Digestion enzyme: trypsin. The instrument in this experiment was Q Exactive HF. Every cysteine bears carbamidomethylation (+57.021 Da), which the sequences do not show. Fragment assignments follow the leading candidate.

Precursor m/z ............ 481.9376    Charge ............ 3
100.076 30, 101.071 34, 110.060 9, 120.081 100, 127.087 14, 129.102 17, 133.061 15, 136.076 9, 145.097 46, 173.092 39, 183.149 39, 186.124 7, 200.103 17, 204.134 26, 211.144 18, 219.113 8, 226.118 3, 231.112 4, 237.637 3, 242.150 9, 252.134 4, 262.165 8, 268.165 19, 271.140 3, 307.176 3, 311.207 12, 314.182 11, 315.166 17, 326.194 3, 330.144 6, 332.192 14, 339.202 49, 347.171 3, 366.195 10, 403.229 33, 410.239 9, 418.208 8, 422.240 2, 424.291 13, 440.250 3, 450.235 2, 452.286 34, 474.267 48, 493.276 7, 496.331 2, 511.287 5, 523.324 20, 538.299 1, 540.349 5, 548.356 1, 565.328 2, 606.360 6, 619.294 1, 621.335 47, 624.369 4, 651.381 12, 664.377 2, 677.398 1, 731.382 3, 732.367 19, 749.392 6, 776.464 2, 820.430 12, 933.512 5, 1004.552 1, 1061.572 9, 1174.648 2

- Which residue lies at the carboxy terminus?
  Lysine (K)

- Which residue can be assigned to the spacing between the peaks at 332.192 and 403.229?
  It works out to 71.037, which fits alanine (A) (residue mass 71.037).

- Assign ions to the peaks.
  {"y2": 204.134, "y3": 332.192, "y4": 403.229, "y5": 474.267, "y5++": 237.637, "y6": 621.335, "y7": 749.392, "y8": 820.430, "y9": 933.512, "y10": 1004.552, "y11": 1061.572, "y12": 1174.648, "b2": 173.092, "b5": 440.250, "b6": 511.287, "b7": 624.369, "y1-H2O": 129.102, "y2-H2O": 186.124, "y3-H2O": 314.182, "y3-NH3": 315.166, "y7-NH3": 732.367, "b3-H2O": 252.134, "b5-H2O": 422.240, "b6-H2O": 493.276, "b7-H2O": 606.360, "b8-H2O": 677.398, "a2": 145.097, "a3": 242.150, "int. PL-CO": 183.149, "int. AQ": 200.103, "int. PL": 211.144, "int. FA": 219.113, "int. PLG": 268.165, "int. AAQ": 271.140, "int. PLGA": 339.202, "int. AQF": 347.171, "int. AQFA": 418.208, "int. PLGAI": 452.286, "int. PLGAIA": 523.324, "immonium Q": 101.071, "immonium F": 120.081}

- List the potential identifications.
  ATPLGAIAQFAAQGK
Certainty: confident, 99%

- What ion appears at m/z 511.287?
  m/z: 511.287 | Ion: b6 | Description: the first 6 residues (ATPLGA), charge 1+

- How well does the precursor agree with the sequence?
  The computed m/z is 481.9367; the error is therefore +1.9 ppm.

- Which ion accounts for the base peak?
  That's immonium F at m/z 120.081, in other words the immonium ion of phenylalanine.